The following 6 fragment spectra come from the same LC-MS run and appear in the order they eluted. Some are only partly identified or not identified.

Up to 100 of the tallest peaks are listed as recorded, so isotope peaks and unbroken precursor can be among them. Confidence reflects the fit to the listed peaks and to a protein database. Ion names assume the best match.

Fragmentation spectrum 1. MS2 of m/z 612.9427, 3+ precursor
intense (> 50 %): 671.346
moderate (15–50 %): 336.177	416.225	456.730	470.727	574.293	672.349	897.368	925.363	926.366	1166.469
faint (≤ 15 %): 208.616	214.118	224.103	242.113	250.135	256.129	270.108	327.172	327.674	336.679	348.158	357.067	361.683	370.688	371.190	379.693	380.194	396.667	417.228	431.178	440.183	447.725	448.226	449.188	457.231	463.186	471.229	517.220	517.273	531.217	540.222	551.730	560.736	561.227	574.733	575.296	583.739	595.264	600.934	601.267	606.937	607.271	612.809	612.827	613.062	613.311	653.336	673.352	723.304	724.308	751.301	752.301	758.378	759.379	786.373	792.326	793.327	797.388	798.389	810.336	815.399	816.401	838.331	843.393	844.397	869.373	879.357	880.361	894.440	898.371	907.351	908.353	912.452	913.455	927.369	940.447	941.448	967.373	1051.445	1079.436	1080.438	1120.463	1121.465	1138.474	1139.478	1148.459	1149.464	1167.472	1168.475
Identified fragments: 208.616 y4++, 224.103 internal-PGS-H2O, 242.113 internal-PGS, 250.135 y5-H2O++, 256.129 internal-PGT, 270.108 internal-S(+27.99)PG, 327.172 y7-H2O++, 327.674 y7-H2O++ isotope, 336.177 y7++, 336.679 y7++ isotope, 370.688 y8-H2O++, 371.190 y8-H2O++ isotope, 379.693 y8++, 380.194 y8++ isotope, 396.667 b8-H2O++, 416.225 y4, 417.228 y4 isotope, 447.725 y10-H2O++, 448.226 y10-H2O++ isotope, 456.730 y10++, 457.231 y10++ isotope, 463.186 b9++, 517.273 y5, 531.217 b11-H2O++, 540.222 b11++, 574.293 y6, 574.733 b12-H2O++, 575.296 y6 isotope, 583.739 b12++, 606.937 p-H2O+++, 607.271 p-H2O+++ isotope, 653.336 y7-H2O, 671.346 y7, 672.349 y7 isotope, 673.352 y7 2nd isotope, 723.304 b7, 724.308 b7 isotope, 758.378 y8, 759.379 y8 isotope, 792.326 b8-H2O, 793.327 b8-H2O isotope, 797.388 y9-H2O, 798.389 y9-H2O isotope, 810.336 b8, 815.399 y9, 816.401 y9 isotope, 894.440 y10-H2O, 897.368 a9, 898.371 a9 isotope, 907.351 b9-H2O, 908.353 b9-H2O isotope, 912.452 y10, 913.455 y10 isotope, 925.363 b9, 926.366 b9 isotope, 927.369 b9 2nd isotope, 1051.445 a11, 1079.436 b11, 1080.438 b11 isotope, 1138.474 a12, 1139.478 a12 isotope, 1148.459 b12-H2O, 1149.464 b12-H2O isotope, 1166.469 b12, 1167.472 b12 isotope, 1168.475 b12 2nd isotope
Top hit: SGDRSGYSS(+27.99)PGSPGTPGSR, probability 65%; SGDRS(+27.99)GYSSPGSPGTPGSR, probability 10%; S(+27.99)GDRSGYSSPGSPGTPGSR, probability 10%; anything else, probability 15%
Positional isomers that this scan does not fully resolve.

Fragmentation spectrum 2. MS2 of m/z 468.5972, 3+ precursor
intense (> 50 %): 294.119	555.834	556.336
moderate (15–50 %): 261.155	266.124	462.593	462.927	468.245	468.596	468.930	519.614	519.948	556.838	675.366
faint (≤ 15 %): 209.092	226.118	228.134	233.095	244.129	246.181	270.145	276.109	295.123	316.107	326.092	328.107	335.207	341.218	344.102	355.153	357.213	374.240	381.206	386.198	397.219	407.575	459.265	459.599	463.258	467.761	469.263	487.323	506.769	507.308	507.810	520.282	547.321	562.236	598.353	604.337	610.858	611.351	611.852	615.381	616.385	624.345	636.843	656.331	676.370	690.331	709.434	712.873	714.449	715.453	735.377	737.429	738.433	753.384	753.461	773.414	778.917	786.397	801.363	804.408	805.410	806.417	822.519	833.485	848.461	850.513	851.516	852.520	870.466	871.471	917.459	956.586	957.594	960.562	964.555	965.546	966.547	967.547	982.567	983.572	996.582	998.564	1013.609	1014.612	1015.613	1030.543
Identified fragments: 226.118 internal-QP, 228.134 internal-VQ, 244.129 y2-NH3, 261.155 y2, 266.124 a2, 276.109 b2-H2O, 294.119 b2, 295.123 b2 isotope, 341.218 internal-VQI, 357.213 y3-NH3, 374.240 y3, 386.198 b8-H2O++, 397.219 internal-PGGGK, 462.593 p-H2O+++, 462.927 p-H2O+++ isotope, 463.258 p-H2O+++ 2nd isotope, 468.596 p+++, 468.930 p+++ isotope, 469.263 p+++ 2nd isotope, 487.323 y4, 506.769 b10-H2O++, 507.308 y10++, 507.810 y10++ isotope, 547.321 y11-NH3++, 555.834 y11++, 556.336 y11++ isotope, 556.838 y11++ 2nd isotope, 562.236 b6, 598.353 y5-NH3, 611.351 y12-NH3++, 611.852 y12-NH3++ isotope, 615.381 y5, 616.385 y5 isotope, 690.331 b7, 714.449 y6, 715.453 y6 isotope, 917.459 b9, 956.586 y9, 957.594 y9 isotope, 996.582 y10-NH3, 1013.609 y10, 1014.612 y10 isotope, 1015.613 y10 2nd isotope, 1030.543 b10
Top hit: (+27.99)-HQPGGGKVQIINK, probability 85%; anything else, probability 15%

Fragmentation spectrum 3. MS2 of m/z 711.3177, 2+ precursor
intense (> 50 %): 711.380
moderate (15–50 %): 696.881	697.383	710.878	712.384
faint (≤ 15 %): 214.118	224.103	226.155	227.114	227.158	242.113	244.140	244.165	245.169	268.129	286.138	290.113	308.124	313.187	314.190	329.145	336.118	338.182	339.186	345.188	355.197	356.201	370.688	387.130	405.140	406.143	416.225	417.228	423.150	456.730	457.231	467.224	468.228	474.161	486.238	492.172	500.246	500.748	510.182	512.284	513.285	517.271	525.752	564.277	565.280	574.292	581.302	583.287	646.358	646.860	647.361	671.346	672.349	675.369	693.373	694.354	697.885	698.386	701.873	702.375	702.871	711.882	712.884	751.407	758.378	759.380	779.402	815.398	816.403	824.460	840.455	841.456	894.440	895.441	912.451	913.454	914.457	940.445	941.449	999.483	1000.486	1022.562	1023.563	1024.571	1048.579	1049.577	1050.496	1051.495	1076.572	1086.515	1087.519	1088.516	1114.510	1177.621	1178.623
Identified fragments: 224.103 internal-SPG-H2O, 242.113 internal-SPG, 244.140 y2-H2O, 290.113 b3-H2O, 308.124 b3, 329.145 internal-SPGS, 336.118 internal-GYS(+27.99), 370.688 y8-H2O++, 405.140 b4-H2O, 406.143 b4-H2O isotope, 416.225 y4, 417.228 y4 isotope, 423.150 b4, 456.730 y10++, 457.231 y10++ isotope, 492.172 b5-H2O, 500.246 y11++, 500.748 y11++ isotope, 510.182 b5, 517.271 y5, 574.292 y6, 671.346 y7, 672.349 y7 isotope, 758.378 y8, 759.380 y8 isotope, 815.398 y9, 816.403 y9 isotope, 894.440 y10-H2O, 895.441 y10-H2O isotope, 912.451 y10, 913.454 y10 isotope, 914.457 y10 2nd isotope, 999.483 y11, 1000.486 y11 isotope, 1114.510 y12
Top hit: SGYS(+27.99)SPGSPGTPGSR, probability 35%; (+27.99)-SGYSSPGSPGTPGSR, probability 30%; S(+27.99)GYSSPGSPGTPGSR, probability 20%
Positional isomers that this scan does not fully resolve.

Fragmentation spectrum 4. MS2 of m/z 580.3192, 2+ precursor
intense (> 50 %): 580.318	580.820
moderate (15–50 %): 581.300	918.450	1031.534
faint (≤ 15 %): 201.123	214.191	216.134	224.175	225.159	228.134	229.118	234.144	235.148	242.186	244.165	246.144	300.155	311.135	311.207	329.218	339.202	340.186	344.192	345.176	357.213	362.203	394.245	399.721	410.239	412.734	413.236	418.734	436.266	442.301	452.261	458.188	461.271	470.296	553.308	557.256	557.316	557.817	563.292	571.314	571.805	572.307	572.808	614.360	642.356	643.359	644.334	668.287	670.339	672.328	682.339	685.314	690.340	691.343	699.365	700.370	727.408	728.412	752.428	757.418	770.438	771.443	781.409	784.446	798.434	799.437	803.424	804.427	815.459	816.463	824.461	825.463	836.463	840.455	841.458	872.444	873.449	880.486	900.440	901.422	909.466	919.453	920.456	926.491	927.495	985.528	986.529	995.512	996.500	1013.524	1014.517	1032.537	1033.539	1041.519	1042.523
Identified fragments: 201.123 internal-LD-CO, 214.191 a2, 216.134 y2-H2O, 224.175 b2-H2O, 225.159 b2-NH3, 228.134 internal-VQ, 229.118 internal-LD, 234.144 y2, 235.148 y2 isotope, 242.186 b2, 329.218 a3, 339.202 b3-H2O, 340.186 b3-NH3, 344.192 y3-H2O, 345.176 y3-NH3, 357.213 b3, 362.203 y3, 399.721 b7++, 442.301 a4, 458.188 internal-DLS(+27.99)N, 461.271 y4, 470.296 b4, 571.314 p-H2O++, 571.805 p-NH3++, 572.307 p-NH3++ isotope, 572.808 p-NH3++ 2nd isotope, 580.318 p++, 580.820 p++ isotope, 672.328 y6-H2O, 682.339 b6-NH3, 690.340 y6, 691.343 y6 isotope, 699.365 b6, 700.370 b6 isotope, 770.438 a7, 771.443 a7 isotope, 781.409 b7-NH3, 798.434 b7, 799.437 b7 isotope, 803.424 y7, 804.427 y7 isotope, 900.440 y8-H2O, 901.422 y8-NH3, 909.466 b8-NH3, 918.450 y8, 919.453 y8 isotope, 920.456 y8 2nd isotope, 926.491 b8, 927.495 b8 isotope, 985.528 a9, 986.529 a9 isotope, 995.512 b9-H2O, 996.500 b9-NH3, 1013.524 b9, 1031.534 y9, 1032.537 y9 isotope, 1033.539 y9 2nd isotope
Top hit: KLDLS(+27.99)NVQSK, probability 90%

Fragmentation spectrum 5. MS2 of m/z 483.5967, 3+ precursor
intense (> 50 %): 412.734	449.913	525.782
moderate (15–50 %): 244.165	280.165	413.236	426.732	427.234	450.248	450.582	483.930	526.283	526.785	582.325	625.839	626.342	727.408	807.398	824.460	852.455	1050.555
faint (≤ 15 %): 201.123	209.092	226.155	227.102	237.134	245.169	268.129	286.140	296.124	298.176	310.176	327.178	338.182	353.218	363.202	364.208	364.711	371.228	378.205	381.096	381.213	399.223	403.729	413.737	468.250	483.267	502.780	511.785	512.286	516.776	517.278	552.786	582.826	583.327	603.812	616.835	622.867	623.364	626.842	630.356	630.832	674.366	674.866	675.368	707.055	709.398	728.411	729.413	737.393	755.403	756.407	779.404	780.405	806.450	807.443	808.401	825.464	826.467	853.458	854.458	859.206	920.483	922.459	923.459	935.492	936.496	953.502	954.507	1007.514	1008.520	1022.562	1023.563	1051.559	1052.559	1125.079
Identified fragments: 201.123 internal-SL, 209.092 internal-PT(+27.99)-H2O, 226.155 y2-H2O, 227.102 internal-PT(+27.99), 244.165 y2, 245.169 y2 isotope, 268.129 b3-H2O, 280.165 internal-PSL-H2O, 286.140 b3, 298.176 internal-PSL, 371.228 a4, 381.213 b4-H2O, 399.223 b4, 403.729 y7-H2O++, 412.734 y7++, 413.236 y7++ isotope, 413.737 y7++ 2nd isotope, 449.913 y12+++, 450.248 y12+++ isotope, 450.582 y12+++ 2nd isotope, 468.250 y8-H2O++, 516.776 y9-H2O++, 517.278 y9-H2O++ isotope, 525.782 y9++, 526.283 y9++ isotope, 526.785 y9++ 2nd isotope, 582.325 y10++, 582.826 y10++ isotope, 583.327 y10++ 2nd isotope, 616.835 y11-H2O++, 625.839 y11++, 626.342 y11++ isotope, 626.842 y11++ 2nd isotope, 630.356 y5, 674.366 y12++, 674.866 y12++ isotope, 675.368 y12++ 2nd isotope, 709.398 y6-H2O, 727.408 y6, 728.411 y6 isotope, 729.413 y6 2nd isotope, 806.450 y7-H2O, 824.460 y7, 825.464 y7 isotope, 826.467 y7 2nd isotope, 935.492 y8-H2O, 936.496 y8-H2O isotope, 953.502 y8, 954.507 y8 isotope, 1050.555 y9, 1051.559 y9 isotope, 1052.559 y9 2nd isotope
Top hit: TPSLPT(+27.99)PPTREPK, probability 85%; anything else, probability 15%

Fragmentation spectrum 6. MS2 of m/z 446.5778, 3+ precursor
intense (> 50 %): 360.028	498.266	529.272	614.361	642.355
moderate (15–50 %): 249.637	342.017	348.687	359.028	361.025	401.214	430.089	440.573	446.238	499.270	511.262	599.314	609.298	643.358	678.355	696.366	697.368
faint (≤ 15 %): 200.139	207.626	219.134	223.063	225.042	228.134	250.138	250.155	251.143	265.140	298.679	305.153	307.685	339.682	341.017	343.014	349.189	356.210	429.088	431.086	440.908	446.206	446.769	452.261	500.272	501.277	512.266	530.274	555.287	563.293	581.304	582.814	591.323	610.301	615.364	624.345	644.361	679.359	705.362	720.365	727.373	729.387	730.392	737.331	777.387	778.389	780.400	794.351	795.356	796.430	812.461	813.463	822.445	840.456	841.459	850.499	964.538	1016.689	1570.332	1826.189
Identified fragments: 249.637 y4++, 250.138 y4++ isotope, 265.140 b5++, 339.682 y6-H2O++, 348.687 y6++, 349.189 y6++ isotope, 401.214 y3, 440.573 p-H2O+++, 440.908 p-H2O+++ isotope, 498.266 y4, 499.270 y4 isotope, 500.272 y4 2nd isotope, 501.277 a5, 511.262 b5-H2O, 512.266 b5-H2O isotope, 529.272 b5, 530.274 b5 isotope, 581.304 y5-H2O, 599.314 y5, 614.361 a6, 615.364 a6 isotope, 624.345 b6-H2O, 642.355 b6, 643.358 b6 isotope, 644.361 b6 2nd isotope, 678.355 y6-H2O, 679.359 y6-H2O isotope, 696.366 y6, 697.368 y6 isotope, 812.461 a8, 813.463 a8 isotope, 822.445 b8-H2O, 840.456 b8, 841.459 b8 isotope
Top hit: SRTPSLPTPPT(+27.99)R, probability 40%; anything else, probability 60%

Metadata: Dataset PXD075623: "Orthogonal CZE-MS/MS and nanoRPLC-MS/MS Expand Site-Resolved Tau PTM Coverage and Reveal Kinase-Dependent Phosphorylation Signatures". Sample source (organism): Homo sapiens. Sample details: material: recombinant tau protein; treatment: GSK3β in vitro phosphorylation; tau isoform: 2N4R. The peptides come from proteins digested with trypsin. The instrument in this experiment was Orbitrap Exploris 480; ions were fragmented by HCD.